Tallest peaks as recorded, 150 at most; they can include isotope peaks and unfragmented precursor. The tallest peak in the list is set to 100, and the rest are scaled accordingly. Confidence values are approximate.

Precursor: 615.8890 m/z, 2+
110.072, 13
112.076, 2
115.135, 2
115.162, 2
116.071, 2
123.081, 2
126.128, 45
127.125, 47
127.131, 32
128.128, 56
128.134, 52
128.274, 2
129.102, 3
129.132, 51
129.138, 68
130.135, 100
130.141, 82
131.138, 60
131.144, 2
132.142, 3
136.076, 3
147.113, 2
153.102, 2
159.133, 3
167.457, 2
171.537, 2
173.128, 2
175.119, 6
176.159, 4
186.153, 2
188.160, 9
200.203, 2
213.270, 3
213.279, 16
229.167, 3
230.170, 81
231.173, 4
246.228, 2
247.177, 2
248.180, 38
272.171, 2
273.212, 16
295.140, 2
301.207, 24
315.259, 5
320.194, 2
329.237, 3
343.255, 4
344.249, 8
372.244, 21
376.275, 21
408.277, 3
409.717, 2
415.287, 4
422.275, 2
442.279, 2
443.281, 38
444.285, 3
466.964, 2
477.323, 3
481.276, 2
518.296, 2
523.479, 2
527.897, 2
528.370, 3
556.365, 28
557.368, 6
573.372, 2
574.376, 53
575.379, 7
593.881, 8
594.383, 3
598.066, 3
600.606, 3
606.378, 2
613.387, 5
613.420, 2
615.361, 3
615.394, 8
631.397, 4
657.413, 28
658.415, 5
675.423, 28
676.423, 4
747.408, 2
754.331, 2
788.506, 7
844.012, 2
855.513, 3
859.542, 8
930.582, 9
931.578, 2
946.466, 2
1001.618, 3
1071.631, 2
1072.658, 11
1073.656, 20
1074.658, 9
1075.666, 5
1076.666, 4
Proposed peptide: [TMT6plex]-AAAITPTK[TMT6plex] (prob. 99%)
Monoisotopic mass: 1229.7749 Da
Precursor mass error: -9.3 ppm
Matched intensity: 79%
Backbone bonds with an ion: 7 of 7
Species: Equus caballus
Peaks accounted for: 126.128 reporter ion | 127.125 reporter ion | 127.131 reporter ion | 128.128 reporter ion | 128.134 reporter ion | 129.132 reporter ion | 129.138 reporter ion | 130.135 reporter ion | 130.141 reporter ion | 131.138 reporter ion | 131.144 reporter ion | 132.142 reporter ion M+1 | 230.170 whole tag | 231.173 whole tag M+1 | 273.212 a1 | 301.207 b1 | 344.249 a2 | 372.244 b2 | 376.275 y1 | 415.287 a3 | 443.281 b3 | 444.285 b3 M+1 | 477.323 y2 | 528.370 a4 | 556.365 b4 | 557.368 b4 M+1 | 574.376 y3 | 575.379 y3 M+1 | 657.413 b5 | 658.415 b5 M+1 | 675.423 y4 | 676.423 y4 M+1 | 788.506 y5 | 855.513 b7 | 859.542 y6 | 930.582 y7 | 931.578 y7 M+1

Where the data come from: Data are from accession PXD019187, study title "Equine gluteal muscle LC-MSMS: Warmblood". Taxon: Equus caballus. The protease here was trypsin. These spectra were measured on Q Exactive HF.